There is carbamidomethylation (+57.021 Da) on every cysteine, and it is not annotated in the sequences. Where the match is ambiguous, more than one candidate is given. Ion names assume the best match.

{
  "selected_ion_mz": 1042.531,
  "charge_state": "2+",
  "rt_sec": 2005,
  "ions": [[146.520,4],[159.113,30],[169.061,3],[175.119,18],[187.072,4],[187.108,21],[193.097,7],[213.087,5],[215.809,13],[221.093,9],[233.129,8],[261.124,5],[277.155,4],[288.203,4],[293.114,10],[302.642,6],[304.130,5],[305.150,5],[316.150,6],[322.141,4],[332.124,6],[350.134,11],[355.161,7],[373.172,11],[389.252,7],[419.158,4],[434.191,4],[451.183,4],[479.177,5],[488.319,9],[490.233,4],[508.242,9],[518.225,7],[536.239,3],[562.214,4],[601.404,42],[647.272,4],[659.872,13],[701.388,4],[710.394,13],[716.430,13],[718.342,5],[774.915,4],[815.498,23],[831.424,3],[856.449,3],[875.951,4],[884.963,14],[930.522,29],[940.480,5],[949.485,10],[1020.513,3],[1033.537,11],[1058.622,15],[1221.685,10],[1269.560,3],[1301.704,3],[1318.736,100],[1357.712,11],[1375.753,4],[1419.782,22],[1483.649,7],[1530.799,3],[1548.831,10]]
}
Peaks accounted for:
m/z 159.113: a(2)
m/z 169.061: EG-H2O internal
m/z 175.119: y(1)
m/z 187.072: EG internal
m/z 187.108: b(2)
m/z 193.097: GY-CO internal
m/z 221.093: GY internal
m/z 233.129: PY-CO internal
m/z 261.124: PY internal
m/z 288.203: y(2)
m/z 293.114: YE internal
m/z 316.150: b(3)
m/z 332.124: EGY-H2O internal
m/z 350.134: EGY internal
m/z 355.161: b(4)-H2O
m/z 373.172: b(4)
m/z 389.252: y(3)
m/z 451.183: GYET internal
m/z 479.177: EGYE internal
m/z 488.319: y(4)
m/z 508.242: a(5)
m/z 518.225: b(5)-H2O
m/z 536.239: b(5)
m/z 601.404: y(5)
m/z 647.272: b(6)-H2O
m/z 659.872: y(11)(2+)
m/z 701.388: y(12)-H2O(2+)
m/z 710.394: y(12)(2+)
m/z 716.430: y(6)
m/z 718.342: PYKDVD internal
m/z 774.915: y(13)(2+)
m/z 815.498: y(7)
m/z 856.449: y(14)(2+)
m/z 875.951: y(15)-H2O(2+)
m/z 884.963: y(15)(2+)
m/z 930.522: y(8)
m/z 940.480: y(16)-H2O(2+)
m/z 949.485: y(16)(2+)
m/z 1033.537: prec-H2O(2+)
m/z 1058.622: y(9)
m/z 1221.685: y(10)
m/z 1269.560: b(11)
m/z 1301.704: y(11)-NH3
m/z 1318.736: y(11)
m/z 1419.782: y(12)
m/z 1483.649: b(13)
m/z 1548.831: y(13)
Best hit: SVEGYETPYKDVDIVTIR (confident, 99%)
Matched intensity: 87%
From protein: Isocitrate dehydrogenase [NAD] subunit, mitochondrial (EmuJ_000344100, A0A068XZT3)
Residues: 124-141
Species: Echinococcus multilocularis

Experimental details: Origin (species): Echinococcus multilocularis. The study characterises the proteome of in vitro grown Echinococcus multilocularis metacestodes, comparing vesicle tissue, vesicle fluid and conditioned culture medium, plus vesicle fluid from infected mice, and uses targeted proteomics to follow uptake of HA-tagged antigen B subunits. Experimental condition: material: metacestode vesicle tissue; method: nanoLC C18, Q Exactive, data-dependent label-free. Digested with trypsin. Acquired with HCD fragmentation.